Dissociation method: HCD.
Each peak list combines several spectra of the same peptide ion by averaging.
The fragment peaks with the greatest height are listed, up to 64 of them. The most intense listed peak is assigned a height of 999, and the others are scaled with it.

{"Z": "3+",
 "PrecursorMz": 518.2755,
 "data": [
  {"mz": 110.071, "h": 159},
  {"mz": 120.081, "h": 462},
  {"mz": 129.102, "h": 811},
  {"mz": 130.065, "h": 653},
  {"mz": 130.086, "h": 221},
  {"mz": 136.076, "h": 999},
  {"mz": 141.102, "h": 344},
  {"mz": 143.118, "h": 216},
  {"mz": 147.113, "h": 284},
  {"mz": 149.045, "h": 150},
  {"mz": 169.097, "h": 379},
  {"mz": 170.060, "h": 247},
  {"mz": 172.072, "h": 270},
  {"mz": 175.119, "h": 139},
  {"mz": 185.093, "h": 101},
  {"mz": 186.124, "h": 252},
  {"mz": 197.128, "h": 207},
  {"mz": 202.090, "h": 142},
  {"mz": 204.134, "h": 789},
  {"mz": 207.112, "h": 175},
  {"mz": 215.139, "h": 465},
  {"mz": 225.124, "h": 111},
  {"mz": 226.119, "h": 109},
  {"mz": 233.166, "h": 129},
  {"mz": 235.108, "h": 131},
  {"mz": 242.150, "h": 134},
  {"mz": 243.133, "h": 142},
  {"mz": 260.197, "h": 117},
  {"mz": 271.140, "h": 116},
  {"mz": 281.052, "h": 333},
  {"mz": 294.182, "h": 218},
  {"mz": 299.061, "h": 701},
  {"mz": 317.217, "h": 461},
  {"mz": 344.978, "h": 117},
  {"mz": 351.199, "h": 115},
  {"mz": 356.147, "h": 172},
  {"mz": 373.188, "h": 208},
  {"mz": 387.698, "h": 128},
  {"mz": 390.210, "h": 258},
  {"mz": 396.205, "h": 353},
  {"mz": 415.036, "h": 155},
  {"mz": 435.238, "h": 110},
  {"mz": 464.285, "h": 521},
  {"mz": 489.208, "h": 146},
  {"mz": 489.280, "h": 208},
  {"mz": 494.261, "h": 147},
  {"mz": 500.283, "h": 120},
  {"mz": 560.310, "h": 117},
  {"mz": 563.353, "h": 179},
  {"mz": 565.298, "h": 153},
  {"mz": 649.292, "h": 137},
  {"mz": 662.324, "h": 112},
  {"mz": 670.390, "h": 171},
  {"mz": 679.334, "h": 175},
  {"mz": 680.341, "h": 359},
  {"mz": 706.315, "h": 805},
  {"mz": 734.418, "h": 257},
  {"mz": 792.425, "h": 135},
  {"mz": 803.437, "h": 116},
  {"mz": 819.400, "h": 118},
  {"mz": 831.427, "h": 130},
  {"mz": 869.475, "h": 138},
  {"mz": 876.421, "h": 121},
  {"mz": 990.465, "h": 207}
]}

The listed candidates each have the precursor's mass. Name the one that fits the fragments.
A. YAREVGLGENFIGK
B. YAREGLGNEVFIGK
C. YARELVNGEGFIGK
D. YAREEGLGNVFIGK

D
Ion types: b and y; matched: 5 for A, 7 for B, 5 for C and 12 for D.

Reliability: 0.99
Fragment matches: F immonium (120.081); y1-18 (129.102); y1-17 (130.086); Y immonium (136.076); y1 (147.113); y2-18 (186.124); y2 (204.134); a2 (207.112); b2 (235.108); int(GNV) (271.140); y3 (317.217); y4 (464.285); y5 (563.353); b5 (649.292); b6 (706.315); y7 (734.418); b7 (819.400); b8 (876.421); b9 (990.465)